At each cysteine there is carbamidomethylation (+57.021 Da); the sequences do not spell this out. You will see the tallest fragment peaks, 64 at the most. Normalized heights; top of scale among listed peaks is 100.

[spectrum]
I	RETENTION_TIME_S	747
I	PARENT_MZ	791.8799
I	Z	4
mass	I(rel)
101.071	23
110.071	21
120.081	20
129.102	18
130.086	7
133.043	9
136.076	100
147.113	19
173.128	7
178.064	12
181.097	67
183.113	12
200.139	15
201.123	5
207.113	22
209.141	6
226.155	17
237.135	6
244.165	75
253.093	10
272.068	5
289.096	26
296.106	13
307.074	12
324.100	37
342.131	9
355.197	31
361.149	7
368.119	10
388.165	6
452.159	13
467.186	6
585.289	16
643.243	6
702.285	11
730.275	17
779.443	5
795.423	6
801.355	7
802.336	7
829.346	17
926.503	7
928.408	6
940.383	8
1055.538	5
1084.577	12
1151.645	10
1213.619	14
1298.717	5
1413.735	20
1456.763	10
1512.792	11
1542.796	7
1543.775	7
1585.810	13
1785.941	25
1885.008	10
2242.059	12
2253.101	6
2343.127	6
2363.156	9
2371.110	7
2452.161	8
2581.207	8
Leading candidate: YCQVSFQDDHVSLESAFTVRPLPDEPK 90%
Modified residues: only the fixed ones
Chemical formula: C140H210N36O46S
Explained intensity: 63%
Order not shown by the fragments: Y1-C2, V4-H10, S12-L13, S15-A16, T18-R20, P21-L22, P23-E25
Ion assignments:
immonium Q	101.071
immonium H	110.071
immonium F	120.081
y1-H2O	129.102
y1-NH3	130.086
immonium C(cam)	133.043
immonium Y	136.076
y1	147.113
internal SL-CO	173.128
internal SL-H2O	183.113
internal SL	201.123
internal HV-CO	209.141
y2-H2O	226.155
internal HV	237.135
y2	244.165
internal DH	253.093
internal CQ	289.096
a2	296.106
b2	324.100
internal PDE	342.131
y3-H2O	355.197
internal DDH	368.119
internal CQV	388.165
b3	452.159
internal DDHV	467.186
y5	585.289
y7	795.423
y10	1151.645
y11	1298.717
y13	1456.763
y14	1585.810
y16	1785.941
y17	1885.008
y21-NH3	2363.156

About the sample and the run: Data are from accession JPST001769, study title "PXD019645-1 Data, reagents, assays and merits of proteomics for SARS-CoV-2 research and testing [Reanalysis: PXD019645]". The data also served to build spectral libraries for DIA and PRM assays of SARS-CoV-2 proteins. The sample was digested using trypsin. Measured on Orbitrap Fusion Lumos.